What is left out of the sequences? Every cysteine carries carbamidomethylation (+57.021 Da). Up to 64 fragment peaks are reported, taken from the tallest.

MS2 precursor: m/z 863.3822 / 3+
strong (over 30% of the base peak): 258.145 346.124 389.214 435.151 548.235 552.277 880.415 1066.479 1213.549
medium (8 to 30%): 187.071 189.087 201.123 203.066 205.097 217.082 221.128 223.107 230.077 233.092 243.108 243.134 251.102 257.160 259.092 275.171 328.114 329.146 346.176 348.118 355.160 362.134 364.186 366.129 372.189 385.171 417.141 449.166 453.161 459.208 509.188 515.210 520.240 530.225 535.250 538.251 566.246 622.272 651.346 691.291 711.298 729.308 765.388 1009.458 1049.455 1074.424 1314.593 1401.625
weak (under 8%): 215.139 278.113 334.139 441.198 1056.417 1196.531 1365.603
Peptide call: SDYSLYSEELSTFGEDNVYNQK (almost certain, 99%)
Modifications: none
Error: +0.4 ppm
Backbone bonds with an ion: 17 of 21
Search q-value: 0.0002
Source protein: Argininosuccinate synthase (argG, A3DBU1)
Protein's organism: Acetivibrio thermocellus
Marked peaks:
- y2 +QK, 275.171
- y3 +N, 389.214
- y4 +Y, 552.277
- y5 +V, 651.346
- y6 +N, 765.388
- y7 +D, 880.415
- y8 +E, 1009.458
- y9 +G, 1066.479
- y10 +F, 1213.549
- y11 +T, 1314.593
- y12 +S, 1401.625
- b2 +SD, 203.066
- b3 +Y, 366.129
- b4 +S, 453.161
- b5 +L, 566.246
- b6 +Y, 729.308
- b9 +SEE, 1074.424
- y2-H2O, 257.160
- y2-NH3, 258.145
- y3-NH3, 372.189
- y4-NH3, 535.250
- y9-NH3, 1049.455
- y10-NH3, 1196.531
- b3-H2O, 348.118
- b4-H2O, 435.151
- b5-H2O, 548.235
- b6-H2O, 711.298
- b9-H2O, 1056.417
- a5, 538.251
- internal-GE, 187.071
- internal-ST, 189.087
- internal-SL, 201.123
- internal-FG, 205.097
- internal-EL-CO, 215.139
- internal-SE, 217.082
- internal-YS-CO, 223.107
- internal-DN, 230.077
- internal-YS-H2O, 233.092
- internal-NQ, 243.108
- internal-EL, 243.134
- internal-YS, 251.102
- internal-EE, 259.092
- internal-YN, 278.113
- internal-SEE-H2O, 328.114
- internal-DNV, 329.146
- internal-FGE, 334.139
- internal-SEE, 346.124
- internal-YSL-H2O, 346.176
- internal-YSL, 364.186
- internal-FGED, 449.166
- internal-SEEL, 459.208
- internal-YSEE, 509.188

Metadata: Conditions of this sample: organism: SEM1b microbial consortium (Ruminiclostridium thermocellum, Coprothermobacter proteolyticus, Methanothermobacter thermautotrophicus and others); material: cells from culture; medium: spruce cellulose medium; time: 13 h. Proteins were subjected to digestion with trypsin. Note that the data were acquired on Q Exactive with HCD fragmentation.